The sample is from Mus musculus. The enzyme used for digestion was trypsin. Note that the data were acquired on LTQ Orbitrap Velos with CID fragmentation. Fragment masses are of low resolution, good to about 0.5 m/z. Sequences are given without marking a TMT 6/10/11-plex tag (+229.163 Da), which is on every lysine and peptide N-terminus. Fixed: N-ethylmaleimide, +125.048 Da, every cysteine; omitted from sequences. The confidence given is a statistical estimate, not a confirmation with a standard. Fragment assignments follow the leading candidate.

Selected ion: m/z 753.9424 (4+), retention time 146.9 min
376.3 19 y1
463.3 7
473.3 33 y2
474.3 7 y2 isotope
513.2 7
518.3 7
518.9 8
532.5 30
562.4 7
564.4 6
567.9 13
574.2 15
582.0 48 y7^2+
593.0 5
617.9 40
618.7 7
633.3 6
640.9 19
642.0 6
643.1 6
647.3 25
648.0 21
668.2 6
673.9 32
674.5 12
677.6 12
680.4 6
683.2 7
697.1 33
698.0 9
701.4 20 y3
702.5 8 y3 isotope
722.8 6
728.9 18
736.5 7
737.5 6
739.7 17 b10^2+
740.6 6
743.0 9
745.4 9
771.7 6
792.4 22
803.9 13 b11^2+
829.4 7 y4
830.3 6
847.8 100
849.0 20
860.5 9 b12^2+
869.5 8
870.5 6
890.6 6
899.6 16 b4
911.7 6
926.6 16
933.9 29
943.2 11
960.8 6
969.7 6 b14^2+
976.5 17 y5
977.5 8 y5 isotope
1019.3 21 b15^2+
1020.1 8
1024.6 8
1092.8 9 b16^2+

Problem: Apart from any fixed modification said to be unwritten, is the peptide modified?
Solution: Nope.

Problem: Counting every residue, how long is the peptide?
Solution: 20 residues long.

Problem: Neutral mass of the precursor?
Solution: Using (m/z − 1.00728) × 4, the mass is 3011.740 Da.

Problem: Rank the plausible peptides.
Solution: {"KVNVPVLGLVQNMSVFQCPK": "very high"}

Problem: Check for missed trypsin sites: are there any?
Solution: Yes, 1; the enzyme did not cut after K1.

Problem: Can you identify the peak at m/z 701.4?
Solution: The m/z 701.4 peak is y3, meaning the last 3 residues (CPK), charge 1+.